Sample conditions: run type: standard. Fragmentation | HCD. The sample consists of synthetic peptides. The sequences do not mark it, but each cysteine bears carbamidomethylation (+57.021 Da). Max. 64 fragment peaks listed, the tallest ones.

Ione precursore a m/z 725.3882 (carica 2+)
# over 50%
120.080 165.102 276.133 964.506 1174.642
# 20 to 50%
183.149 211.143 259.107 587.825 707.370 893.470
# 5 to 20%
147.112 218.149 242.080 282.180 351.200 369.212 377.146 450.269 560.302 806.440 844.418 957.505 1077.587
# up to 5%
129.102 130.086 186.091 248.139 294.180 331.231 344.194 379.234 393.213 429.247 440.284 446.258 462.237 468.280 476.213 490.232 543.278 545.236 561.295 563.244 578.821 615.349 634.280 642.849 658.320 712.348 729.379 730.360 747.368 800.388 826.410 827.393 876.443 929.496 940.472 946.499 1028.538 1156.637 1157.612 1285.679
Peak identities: 147.112 is y1 +K | 218.149 is y2 +A | 331.231 is y3 +I | 446.258 is y4 +D | 560.302 is y5 +N | 707.370 is y6 +F | 806.440 is y7 +V | 893.470 is y8 +S | 964.506 is y9 +A | 1077.587 is y10 +L | 1174.642 is y11 +P | 587.825 is y11++ | 276.133 is b2 +FQ | 129.102 is y1-H2O | 130.086 is y1-NH3 | 543.278 is y5-NH3 | 876.443 is y8-NH3 | 946.499 is y9-H2O | 1156.637 is y11-H2O | 1157.612 is y11-NH3 | 578.821 is y11-H2O++ | 642.849 is y12-H2O++ | 259.107 is b2-NH3 | 248.139 is a2 | 183.149 is internal PL-CO | 211.143 is internal PL | 282.180 is internal PLA | 369.212 is internal PLAS | 377.146 is internal FND | 468.280 is internal PLASV | 476.213 is internal VFND | 615.349 is internal PLASVF | 120.080 is Imm-F
Sequences that fit:
  FQPLASVFNDIAK	99%
Modifications: none
Formula: C68H104N16O19
Precursor error: -3.1 ppm
Matched intensity: 79%
Bond coverage: 11 of 12
Measured neutral mass: 1448.762 Da